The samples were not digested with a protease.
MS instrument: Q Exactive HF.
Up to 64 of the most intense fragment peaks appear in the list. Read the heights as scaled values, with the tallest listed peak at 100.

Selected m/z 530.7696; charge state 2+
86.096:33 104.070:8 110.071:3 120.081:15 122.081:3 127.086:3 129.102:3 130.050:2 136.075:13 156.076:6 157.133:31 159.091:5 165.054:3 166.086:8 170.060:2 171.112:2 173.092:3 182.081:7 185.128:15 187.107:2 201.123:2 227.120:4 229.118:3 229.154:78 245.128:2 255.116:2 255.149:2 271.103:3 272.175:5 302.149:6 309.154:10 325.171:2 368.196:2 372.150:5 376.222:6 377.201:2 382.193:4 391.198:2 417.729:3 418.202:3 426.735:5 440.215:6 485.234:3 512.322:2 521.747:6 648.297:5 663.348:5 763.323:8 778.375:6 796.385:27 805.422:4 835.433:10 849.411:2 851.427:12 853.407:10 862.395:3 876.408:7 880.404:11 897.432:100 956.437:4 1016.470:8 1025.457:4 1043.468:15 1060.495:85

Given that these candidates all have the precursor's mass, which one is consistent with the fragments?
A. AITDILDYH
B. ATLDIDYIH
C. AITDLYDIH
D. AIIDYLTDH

D = AIIDYLTDH. Match counts for b and y ions: 3 for A, 2 for B, 3 for C and 8 for D.

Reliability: confident
Assigned peaks: imm L/I 86.096, imm H 110.071, imm Y 136.075, y1 156.076, a2 157.133, b2 185.128, y2 271.103, y3 372.150, y4 485.234, y5 648.297, y6 763.323, y7 876.408